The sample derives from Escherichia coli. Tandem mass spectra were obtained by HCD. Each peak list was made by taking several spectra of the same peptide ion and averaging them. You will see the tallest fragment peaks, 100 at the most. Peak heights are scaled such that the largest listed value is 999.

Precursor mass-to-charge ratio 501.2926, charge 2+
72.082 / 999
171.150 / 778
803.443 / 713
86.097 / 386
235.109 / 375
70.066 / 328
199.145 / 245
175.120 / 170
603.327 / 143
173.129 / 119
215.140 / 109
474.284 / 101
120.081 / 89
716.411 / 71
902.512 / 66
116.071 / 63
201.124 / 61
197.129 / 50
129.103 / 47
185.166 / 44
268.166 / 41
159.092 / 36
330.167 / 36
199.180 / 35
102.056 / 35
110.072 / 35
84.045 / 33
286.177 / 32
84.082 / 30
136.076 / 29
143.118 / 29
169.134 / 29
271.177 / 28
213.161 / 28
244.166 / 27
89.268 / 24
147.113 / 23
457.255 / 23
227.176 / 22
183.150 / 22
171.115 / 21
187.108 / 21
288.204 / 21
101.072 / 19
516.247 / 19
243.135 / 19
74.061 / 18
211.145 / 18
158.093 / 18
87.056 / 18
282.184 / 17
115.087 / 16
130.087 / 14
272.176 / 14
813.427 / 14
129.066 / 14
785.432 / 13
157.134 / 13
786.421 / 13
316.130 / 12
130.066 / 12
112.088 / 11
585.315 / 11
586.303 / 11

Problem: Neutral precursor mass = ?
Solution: 1000.571 Da, which is the difference m/z − 1.00728 multiplied by 2.

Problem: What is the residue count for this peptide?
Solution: The peptide has 8 residues.

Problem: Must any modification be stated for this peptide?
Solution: No, nothing to report.

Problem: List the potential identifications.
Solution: VVSIEWLR
Match confidence: 99%

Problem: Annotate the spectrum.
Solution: y1 +R at 175.120 | y2 +L at 288.204 | y3 +W at 474.284 | y4 +E at 603.327 | y5 +I at 716.411 | y6 +S at 803.443 | y7 +V at 902.512 | b2 +VV at 199.145 | b3 +S at 286.177 | y1-NH3 at 158.093 | y2-NH3 at 271.177 | y3-NH3 at 457.255 | y4-H2O at 585.315 | y4-NH3 at 586.303 | y6-H2O at 785.432 | y6-NH3 at 786.421 | b3-H2O at 268.166 | a2 at 171.150 | internal SI-CO at 173.129 | internal VS at 187.108 | internal SI at 201.124 | internal IE-CO at 215.140 | internal IE at 243.135 | internal EW at 316.130 | internal SIE at 330.167 | internal SIEW at 516.247 | V immonium at 72.082 | E-H2O immonium at 84.045 | L/I immonium at 86.097 | E immonium at 102.056 | R-NH3 immonium at 112.088 | W immonium at 159.092